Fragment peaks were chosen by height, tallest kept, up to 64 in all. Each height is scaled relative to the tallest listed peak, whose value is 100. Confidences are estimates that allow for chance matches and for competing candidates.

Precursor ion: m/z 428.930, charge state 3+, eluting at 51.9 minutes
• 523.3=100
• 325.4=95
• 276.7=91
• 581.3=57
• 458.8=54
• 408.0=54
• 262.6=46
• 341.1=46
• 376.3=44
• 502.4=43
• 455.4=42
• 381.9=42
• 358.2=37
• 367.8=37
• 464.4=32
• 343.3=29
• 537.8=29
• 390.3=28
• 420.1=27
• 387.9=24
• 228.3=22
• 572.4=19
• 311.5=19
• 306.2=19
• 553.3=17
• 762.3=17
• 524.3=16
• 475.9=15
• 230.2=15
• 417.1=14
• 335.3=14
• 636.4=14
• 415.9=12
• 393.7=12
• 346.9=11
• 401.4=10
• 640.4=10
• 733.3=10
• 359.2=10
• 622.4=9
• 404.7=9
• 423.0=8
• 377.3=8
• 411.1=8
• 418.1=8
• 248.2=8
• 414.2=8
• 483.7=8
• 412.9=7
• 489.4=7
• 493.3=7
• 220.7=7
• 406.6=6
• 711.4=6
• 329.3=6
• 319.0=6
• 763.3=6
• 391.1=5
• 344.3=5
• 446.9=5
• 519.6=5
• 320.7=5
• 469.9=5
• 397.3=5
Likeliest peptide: [+229.1629]-QPPPLM[+15.9949]K[+229.1629] [confident]
Mods: a TMT 6/10/11-plex tag on the N-terminus, oxidation on M6 and a TMT 6/10/11-plex tag on K7; Molecular formula: C53[13C]8H103N11[15N]2O14S; Calculated monoisotopic mass: 1283.7677 Da; Share of listed intensity explained: 32%; Bond coverage: 6 of 6; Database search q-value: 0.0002; Neutral mass: 1283.768 Da
Assigned peaks: {"y1": 376.3, "y2": 523.3, "y3": 636.4, "y4": 733.3, "y5²⁺": 415.9, "y6²⁺": 464.4, "b1": 358.2, "b4²⁺": 325.4, "b5²⁺": 381.9, "b6²⁺ or b2": 455.4, "p-H2O³⁺": 423.0, "b1 13C": 359.2, "y1 13C": 377.3}

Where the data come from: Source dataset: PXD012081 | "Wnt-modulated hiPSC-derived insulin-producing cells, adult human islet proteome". organism=Homo sapiens. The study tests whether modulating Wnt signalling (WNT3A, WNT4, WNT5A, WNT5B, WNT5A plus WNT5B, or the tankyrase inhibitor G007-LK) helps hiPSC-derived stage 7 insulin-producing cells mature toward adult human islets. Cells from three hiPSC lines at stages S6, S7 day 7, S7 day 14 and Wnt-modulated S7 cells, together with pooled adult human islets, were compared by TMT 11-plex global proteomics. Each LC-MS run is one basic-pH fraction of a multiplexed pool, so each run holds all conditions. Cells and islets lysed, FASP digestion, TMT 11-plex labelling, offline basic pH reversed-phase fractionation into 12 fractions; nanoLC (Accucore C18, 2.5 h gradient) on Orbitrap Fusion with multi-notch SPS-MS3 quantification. Recorded for this sample: run type: fraction series; material: hiPSC-derived pancreatic endocrine cells and adult pancreatic islets (mixed in TMT pool); extract: basic pH reversed-phase peptide fraction. The proteins were cleaved with trypsin. Instrument: Orbitrap Fusion (fragmentation by CID). The fragment scans are low resolution (about ±0.5 m/z).